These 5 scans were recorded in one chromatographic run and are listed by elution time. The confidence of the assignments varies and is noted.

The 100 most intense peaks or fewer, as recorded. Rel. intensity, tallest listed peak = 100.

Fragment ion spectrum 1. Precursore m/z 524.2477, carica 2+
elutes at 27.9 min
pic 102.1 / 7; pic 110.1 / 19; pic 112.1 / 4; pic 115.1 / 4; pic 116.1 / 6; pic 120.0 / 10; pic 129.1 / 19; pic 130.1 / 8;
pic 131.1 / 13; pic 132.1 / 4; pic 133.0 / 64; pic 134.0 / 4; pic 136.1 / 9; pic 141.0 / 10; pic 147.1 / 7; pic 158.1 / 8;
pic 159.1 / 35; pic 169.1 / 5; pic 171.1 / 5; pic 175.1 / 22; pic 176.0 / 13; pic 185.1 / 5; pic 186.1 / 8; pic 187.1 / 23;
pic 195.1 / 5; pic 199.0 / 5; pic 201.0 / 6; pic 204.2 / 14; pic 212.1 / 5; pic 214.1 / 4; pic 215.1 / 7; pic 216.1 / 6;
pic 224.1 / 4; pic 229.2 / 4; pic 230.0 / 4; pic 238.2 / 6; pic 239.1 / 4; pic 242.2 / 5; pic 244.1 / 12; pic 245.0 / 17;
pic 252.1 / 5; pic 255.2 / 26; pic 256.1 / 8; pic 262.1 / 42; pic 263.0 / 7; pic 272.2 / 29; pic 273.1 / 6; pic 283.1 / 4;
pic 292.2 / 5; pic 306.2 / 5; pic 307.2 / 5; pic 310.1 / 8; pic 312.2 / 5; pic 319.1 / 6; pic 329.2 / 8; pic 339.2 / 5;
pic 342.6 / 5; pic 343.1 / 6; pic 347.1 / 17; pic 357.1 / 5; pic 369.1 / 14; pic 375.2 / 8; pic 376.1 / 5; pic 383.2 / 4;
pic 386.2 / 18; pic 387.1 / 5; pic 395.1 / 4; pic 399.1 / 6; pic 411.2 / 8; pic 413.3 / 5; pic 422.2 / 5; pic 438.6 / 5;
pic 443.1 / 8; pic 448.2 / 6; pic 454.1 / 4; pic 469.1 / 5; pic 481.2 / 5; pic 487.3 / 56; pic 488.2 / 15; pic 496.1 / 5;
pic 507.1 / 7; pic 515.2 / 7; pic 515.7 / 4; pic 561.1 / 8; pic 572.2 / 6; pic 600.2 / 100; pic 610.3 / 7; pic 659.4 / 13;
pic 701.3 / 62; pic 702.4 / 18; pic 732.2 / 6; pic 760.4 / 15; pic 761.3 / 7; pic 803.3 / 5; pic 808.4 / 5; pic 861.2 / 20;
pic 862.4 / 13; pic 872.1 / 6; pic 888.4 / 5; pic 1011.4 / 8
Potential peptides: no confident match

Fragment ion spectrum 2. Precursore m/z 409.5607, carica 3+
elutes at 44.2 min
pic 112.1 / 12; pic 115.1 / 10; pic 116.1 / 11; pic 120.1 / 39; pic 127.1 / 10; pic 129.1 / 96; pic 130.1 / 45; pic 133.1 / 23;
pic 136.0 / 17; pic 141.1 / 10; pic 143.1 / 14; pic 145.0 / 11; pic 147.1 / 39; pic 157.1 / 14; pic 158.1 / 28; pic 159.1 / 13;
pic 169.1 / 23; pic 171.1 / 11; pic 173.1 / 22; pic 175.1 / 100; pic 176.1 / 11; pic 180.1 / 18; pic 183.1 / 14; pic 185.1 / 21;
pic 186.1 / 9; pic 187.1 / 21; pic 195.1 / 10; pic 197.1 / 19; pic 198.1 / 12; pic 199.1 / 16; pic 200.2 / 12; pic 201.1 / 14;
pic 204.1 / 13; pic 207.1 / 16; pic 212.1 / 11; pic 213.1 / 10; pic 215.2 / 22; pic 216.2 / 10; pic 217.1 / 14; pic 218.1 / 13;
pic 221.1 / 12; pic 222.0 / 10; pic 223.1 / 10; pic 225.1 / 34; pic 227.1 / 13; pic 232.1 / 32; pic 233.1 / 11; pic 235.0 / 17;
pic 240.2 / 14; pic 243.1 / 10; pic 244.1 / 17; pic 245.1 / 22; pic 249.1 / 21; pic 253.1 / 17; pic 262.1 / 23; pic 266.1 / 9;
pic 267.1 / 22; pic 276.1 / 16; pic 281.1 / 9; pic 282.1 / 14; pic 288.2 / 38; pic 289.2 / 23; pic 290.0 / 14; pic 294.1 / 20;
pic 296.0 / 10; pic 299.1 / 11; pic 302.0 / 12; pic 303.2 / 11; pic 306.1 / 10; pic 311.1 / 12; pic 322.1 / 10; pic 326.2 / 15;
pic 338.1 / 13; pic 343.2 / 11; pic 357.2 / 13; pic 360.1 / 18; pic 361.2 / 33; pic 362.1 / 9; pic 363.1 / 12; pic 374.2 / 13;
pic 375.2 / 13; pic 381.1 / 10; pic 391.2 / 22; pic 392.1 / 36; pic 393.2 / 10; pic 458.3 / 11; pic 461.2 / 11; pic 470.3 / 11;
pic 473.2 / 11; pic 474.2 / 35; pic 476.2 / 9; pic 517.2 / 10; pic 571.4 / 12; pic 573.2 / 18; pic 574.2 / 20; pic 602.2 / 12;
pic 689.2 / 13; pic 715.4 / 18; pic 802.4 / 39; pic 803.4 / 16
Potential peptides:
1. MGVHSLKIEGR: probable
Modifications: none; Error: +0.1 ppm; Bonds covered: 7 of 10; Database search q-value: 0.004
Interpreted peaks:
175.1,y_1
232.1,y_2
361.2,y_3
474.2,y_4
715.4,y_6
802.4,y_7
470.3,y_8^2
288.2,b_3
157.1,y_1-H2O
343.2,y_3-H2O
171.1,b_2-H2O
362.1,y_3 M+1
803.4,y_7 M+1

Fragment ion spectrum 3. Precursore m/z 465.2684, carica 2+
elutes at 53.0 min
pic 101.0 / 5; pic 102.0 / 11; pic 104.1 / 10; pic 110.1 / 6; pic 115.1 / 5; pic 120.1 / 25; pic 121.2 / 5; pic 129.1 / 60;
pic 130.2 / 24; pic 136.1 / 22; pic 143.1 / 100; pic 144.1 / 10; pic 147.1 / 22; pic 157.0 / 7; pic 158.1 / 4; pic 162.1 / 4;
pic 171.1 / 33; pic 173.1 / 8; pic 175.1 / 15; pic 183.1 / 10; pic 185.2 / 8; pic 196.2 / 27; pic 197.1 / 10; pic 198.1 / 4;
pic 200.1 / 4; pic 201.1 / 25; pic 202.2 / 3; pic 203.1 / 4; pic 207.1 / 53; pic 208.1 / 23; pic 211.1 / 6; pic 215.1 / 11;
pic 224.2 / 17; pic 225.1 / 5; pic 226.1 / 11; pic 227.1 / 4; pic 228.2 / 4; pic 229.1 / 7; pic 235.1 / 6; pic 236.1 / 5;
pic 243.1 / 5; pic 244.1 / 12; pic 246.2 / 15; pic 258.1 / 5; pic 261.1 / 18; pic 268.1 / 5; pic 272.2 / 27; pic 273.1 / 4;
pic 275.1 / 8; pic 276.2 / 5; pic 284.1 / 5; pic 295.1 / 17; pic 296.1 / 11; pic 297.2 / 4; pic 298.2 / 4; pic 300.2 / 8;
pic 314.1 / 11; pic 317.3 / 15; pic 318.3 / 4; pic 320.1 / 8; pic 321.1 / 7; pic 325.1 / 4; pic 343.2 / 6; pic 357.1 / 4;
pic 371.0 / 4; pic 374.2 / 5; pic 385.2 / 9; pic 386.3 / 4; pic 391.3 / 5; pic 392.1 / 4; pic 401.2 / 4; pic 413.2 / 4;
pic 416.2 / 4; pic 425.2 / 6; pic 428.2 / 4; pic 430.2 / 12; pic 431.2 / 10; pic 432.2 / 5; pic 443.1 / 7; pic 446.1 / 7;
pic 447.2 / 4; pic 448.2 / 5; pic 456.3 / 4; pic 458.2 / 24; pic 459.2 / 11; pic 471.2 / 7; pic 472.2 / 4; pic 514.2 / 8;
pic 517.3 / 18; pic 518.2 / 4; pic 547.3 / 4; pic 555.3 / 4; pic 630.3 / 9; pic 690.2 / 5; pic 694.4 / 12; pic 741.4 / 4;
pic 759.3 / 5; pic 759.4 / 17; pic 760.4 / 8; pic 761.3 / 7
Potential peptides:
1. AVEIAEAVK: confident
Modifications: none; Error: -0.8 ppm; Bonds covered: 6 of 8; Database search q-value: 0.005
Interpreted peaks:
147.1,y_1
246.2,y_2
317.3,y_3
517.3,y_5
630.3,y_6
759.4,y_7
171.1,b_2
300.2,b_3
413.2,b_4
129.1,y_1-H2O
228.2,y_2-H2O
229.1,y_2-NH3
428.2,y_4-H2O
741.4,y_7-H2O
143.1,a_2
272.2,a_3
518.2,y_5 M+1
760.4,y_7 M+1

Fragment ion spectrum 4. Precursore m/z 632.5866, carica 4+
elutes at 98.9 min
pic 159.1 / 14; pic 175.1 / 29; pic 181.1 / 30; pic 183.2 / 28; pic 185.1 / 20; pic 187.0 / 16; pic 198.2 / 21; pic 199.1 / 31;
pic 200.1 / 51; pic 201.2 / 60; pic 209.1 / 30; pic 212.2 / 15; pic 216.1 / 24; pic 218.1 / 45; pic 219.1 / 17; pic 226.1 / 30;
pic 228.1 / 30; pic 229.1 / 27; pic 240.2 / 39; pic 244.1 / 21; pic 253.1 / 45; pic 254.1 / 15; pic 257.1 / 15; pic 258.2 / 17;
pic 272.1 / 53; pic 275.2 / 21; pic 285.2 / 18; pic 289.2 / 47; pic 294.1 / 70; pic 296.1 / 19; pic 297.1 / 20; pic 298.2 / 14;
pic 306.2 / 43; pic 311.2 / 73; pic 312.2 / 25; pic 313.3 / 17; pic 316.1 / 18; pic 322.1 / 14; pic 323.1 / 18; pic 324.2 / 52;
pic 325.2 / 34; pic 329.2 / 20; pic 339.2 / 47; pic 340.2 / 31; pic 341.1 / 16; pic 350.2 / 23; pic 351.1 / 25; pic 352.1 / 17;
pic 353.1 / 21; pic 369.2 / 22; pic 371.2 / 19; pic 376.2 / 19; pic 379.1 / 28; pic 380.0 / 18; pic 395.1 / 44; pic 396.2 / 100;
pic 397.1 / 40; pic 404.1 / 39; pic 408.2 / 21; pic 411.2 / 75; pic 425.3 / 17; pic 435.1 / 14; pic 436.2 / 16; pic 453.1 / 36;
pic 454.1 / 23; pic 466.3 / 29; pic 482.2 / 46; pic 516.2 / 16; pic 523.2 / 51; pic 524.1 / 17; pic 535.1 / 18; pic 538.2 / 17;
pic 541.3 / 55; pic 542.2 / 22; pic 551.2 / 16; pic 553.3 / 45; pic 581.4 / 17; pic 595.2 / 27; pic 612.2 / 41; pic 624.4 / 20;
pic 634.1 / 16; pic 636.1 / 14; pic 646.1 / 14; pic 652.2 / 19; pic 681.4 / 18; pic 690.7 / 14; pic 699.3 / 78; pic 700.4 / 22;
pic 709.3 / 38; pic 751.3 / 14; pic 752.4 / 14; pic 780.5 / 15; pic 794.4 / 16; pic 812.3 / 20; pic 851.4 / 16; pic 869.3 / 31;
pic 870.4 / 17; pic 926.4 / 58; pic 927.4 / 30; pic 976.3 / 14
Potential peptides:
1. SINLLEQPEAGTITVGDITIDTAR: probable
Modifications: none; Error: -0.2 ppm; Bonds covered: 4 of 23; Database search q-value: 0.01
Interpreted peaks:
175.1,y_1
201.2,b_2
541.3,b_5
926.4,b_18^2
228.1,y_2-H2O
542.2,b_5 M+1

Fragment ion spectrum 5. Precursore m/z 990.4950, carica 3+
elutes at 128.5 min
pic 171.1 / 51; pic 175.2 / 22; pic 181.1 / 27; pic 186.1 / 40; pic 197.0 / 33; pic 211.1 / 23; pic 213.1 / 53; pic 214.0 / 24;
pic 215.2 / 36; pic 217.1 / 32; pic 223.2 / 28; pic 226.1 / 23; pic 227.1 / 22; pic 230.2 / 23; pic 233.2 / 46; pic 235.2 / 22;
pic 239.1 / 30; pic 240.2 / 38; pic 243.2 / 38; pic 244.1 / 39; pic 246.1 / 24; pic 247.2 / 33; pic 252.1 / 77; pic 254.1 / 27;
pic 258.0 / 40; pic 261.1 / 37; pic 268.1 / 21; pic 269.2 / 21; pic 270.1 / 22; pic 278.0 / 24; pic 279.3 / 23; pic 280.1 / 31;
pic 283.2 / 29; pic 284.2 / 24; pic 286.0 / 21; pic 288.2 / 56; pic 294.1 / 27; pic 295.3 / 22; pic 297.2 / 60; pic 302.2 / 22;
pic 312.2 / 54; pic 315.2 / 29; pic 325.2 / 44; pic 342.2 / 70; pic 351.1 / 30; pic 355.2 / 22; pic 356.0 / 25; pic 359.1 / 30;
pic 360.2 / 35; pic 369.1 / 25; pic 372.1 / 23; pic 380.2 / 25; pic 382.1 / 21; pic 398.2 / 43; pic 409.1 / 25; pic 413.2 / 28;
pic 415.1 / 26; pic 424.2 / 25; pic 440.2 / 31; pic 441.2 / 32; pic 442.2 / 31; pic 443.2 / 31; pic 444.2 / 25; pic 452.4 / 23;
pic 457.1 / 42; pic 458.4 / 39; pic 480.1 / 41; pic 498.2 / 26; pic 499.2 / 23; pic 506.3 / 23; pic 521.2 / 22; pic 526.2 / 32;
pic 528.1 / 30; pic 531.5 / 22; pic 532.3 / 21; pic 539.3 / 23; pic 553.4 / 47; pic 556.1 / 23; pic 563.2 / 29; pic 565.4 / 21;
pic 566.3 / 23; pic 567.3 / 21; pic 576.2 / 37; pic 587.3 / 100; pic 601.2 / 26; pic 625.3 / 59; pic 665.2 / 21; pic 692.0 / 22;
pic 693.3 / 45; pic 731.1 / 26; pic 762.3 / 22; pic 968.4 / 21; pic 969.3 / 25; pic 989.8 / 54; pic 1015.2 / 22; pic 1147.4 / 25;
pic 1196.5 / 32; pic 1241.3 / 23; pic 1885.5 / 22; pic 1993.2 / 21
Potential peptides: unassigned

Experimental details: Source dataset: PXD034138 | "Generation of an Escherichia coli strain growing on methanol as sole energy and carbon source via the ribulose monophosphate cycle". In terms of species, the sample is from Escherichia coli. Conditions of this sample: material: cells. Digest: trypsin. Source instrument: Orbitrap Fusion Lumos. The fragment scans are low resolution (about ±0.5 m/z).